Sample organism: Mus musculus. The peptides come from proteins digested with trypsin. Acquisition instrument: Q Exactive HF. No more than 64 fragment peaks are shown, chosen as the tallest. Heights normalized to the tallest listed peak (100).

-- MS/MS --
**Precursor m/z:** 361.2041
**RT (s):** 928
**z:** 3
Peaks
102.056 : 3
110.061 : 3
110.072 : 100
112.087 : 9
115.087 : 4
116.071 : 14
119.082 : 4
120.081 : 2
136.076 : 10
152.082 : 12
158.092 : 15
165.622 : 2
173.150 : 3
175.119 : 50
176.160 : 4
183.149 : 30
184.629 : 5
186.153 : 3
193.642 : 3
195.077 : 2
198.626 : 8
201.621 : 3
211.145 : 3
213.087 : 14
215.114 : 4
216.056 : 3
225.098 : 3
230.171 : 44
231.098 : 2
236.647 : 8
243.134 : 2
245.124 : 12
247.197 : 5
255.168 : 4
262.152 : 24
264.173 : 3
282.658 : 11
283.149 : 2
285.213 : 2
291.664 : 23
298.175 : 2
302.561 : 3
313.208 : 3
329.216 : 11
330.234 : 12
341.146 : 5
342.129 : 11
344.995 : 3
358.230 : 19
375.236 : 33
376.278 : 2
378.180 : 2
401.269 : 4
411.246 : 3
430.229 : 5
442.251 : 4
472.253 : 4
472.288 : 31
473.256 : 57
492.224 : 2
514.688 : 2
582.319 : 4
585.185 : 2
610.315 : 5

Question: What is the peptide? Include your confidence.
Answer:
* [TMT6plex]-QDHPISR [99%]

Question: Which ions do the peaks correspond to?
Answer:
110.072,immonium H
473.256,b2+
175.119,y1+
230.171,whole tag
375.236,y3+
472.288,y4+
183.149,internal-PI-CO
262.152,y2+
358.230,b1+
158.092,y1-NH3+
330.234,a1+
245.124,y2-NH3+
112.087,immonium R-NH3
236.647,y4++
610.315,b3+
582.319,a3+
211.145,internal-PI
298.175,internal-PIS